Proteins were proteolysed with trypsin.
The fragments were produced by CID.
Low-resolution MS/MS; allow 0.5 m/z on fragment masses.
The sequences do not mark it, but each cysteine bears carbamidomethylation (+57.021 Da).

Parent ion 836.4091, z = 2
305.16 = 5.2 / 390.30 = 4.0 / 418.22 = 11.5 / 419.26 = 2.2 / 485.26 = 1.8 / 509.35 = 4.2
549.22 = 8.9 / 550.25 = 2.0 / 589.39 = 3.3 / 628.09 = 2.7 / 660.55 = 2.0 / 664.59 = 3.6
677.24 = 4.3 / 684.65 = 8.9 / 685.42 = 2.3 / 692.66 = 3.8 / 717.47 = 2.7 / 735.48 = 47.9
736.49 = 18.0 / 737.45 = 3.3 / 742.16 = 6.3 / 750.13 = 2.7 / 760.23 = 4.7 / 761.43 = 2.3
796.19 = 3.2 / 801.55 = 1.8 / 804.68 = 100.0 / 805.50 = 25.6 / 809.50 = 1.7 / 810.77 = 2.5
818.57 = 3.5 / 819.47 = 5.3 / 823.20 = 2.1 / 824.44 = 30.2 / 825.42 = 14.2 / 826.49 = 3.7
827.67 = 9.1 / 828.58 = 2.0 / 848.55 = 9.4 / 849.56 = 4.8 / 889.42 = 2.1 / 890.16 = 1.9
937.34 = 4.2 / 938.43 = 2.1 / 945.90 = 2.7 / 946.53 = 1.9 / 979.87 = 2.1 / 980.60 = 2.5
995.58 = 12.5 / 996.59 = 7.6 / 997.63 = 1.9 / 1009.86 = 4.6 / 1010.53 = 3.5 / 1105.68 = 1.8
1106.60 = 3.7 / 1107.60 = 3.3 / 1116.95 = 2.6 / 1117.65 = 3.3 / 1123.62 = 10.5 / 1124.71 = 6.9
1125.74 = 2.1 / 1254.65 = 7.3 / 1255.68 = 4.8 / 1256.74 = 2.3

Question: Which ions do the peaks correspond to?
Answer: y4+ (509.35), y6+ (735.48), y7+ (848.55), y8+ (995.58), y9+ (1123.62), y10+ (1254.65), y11++ (684.65), b2+ (305.16), b3+ (418.22), b4+ (549.22), b5+ (677.24), b6+ (824.44), b7+ (937.34), y6-H2O+ (717.47), y9-H2O+ (1105.68), y9-NH3+ (1106.60), a3+ (390.30), prec-H2O++ (827.67), b3+ 13C (419.26), b4+ 13C (550.25), y6+ 13C (736.49), b6+ 13C (825.42), y7+ 13C (849.56), b7+ 13C (938.43), y8+ 13C (996.59), y9-NH3+ 13C (1107.60), y9+ 13C (1124.71), y10+ 13C (1255.68)

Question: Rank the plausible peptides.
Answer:
* [+42.0106]-M[+15.9949]DLMQFLPESFKK [99%]